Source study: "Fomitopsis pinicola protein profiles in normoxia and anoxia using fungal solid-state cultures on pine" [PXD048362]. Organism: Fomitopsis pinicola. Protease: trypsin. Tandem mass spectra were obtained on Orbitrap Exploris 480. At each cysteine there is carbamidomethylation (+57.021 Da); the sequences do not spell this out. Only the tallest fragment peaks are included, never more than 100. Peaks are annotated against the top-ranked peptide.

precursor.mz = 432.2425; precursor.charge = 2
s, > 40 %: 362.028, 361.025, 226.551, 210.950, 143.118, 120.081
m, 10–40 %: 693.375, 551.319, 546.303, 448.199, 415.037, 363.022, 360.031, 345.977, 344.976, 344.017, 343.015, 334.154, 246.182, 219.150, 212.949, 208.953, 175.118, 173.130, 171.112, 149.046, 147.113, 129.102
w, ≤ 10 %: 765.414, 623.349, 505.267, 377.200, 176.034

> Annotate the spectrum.
147.113 -> y(1) +K, 246.182 -> y(2) +V, 546.303 -> y(4) +WN, 693.375 -> y(5) +F, 171.112 -> b(2) +AV, 129.102 -> y(1)-H2O, 143.118 -> a(2), 448.199 -> internal FWN, 120.081 -> imm F

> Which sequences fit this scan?
#1 AVFWNVK, strong, 90%